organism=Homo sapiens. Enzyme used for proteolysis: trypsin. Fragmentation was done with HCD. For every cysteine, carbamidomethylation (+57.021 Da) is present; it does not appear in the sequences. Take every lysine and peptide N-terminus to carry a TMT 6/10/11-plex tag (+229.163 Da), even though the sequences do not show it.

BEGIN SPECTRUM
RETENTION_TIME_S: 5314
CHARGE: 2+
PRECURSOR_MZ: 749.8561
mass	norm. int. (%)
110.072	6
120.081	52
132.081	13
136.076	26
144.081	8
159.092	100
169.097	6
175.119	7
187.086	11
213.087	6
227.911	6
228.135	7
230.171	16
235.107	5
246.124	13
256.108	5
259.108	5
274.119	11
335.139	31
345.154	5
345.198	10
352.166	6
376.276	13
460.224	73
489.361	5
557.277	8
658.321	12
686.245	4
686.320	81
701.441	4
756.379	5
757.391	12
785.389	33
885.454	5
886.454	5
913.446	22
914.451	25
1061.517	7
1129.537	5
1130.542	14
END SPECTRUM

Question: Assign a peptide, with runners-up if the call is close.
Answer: DDPEVQFSWF
How sure: 0.99

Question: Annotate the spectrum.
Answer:
352.166 y2
345.198 b1
460.224 b2
557.277 b3
686.320 b4
785.389 b5
913.446 b6
1129.537 b8-H2O
658.321 a4
757.391 a5
885.454 a6
213.087 int(DP)
228.135 int(VQ)
235.107 int(FS)
246.124 int(SW-CO)
256.108 int(SW-H2O)
274.119 int(SW)
120.081 immonium F
159.092 immonium W
230.171 cleaved tag
886.454 a6 isotope
914.451 b6 isotope

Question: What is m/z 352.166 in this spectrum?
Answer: Ion: y2. m/z: 352.166. Corresponds to the last 2 residues (WF), charge 1+.

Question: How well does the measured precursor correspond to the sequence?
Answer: Error in ppm: -0.2 (calculated m/z 749.8562).

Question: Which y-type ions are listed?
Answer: y2.